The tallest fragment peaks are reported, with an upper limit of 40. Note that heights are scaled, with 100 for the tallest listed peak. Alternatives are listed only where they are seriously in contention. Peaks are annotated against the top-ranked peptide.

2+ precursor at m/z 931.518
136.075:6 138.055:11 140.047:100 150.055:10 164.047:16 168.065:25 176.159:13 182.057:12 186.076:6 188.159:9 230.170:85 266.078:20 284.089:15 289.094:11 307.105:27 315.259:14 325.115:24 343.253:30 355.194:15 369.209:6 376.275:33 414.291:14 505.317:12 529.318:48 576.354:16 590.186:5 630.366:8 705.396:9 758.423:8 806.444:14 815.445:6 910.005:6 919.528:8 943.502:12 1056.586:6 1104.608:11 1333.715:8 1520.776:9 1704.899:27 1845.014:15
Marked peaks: 376.275 = y1 +K[TMT6plex] | 505.317 = y2 +E | 576.354 = y3 +A | 705.396 = y4 +E | 806.444 = y5 +T | 919.528 = y6 +L | 1104.608 = y8 +GQ | 1333.715 = y10 +TQ | 343.253 = b1 +[TMT6plex]-L | 414.291 = b2 +A | 529.318 = b3 +D | 630.366 = b4 +T | 758.423 = b5 +Q | 815.445 = b6 +G | 943.502 = b7 +Q | 1056.586 = b8 +L | 315.259 = a1 | 230.170 = whole tag
Call: [TMT6plex]-LADTQGQLTEAEK[TMT6plex]
Est. probability: 99%
Modified residues: a TMT 6/10/11-plex tag on the N-terminus and a TMT 6/10/11-plex tag on K13
Chemical formula: C74[13C]8H138N18[15N]2O28
Bond coverage: 12 of 12
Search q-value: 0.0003
Protein: Tropomyosin (NEMVEDRAFT_v1g237239, Q6S5G5)
Residues: 64-76
Neutral mass: 1861.021 Da

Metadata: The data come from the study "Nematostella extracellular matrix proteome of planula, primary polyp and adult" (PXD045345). Sampled organism(s): Nematostella vectensis. Conditions of this sample: material: decellularized mesoglea (extracellular matrix). The proteins underwent trypsin digestion. Measured on Q Exactive.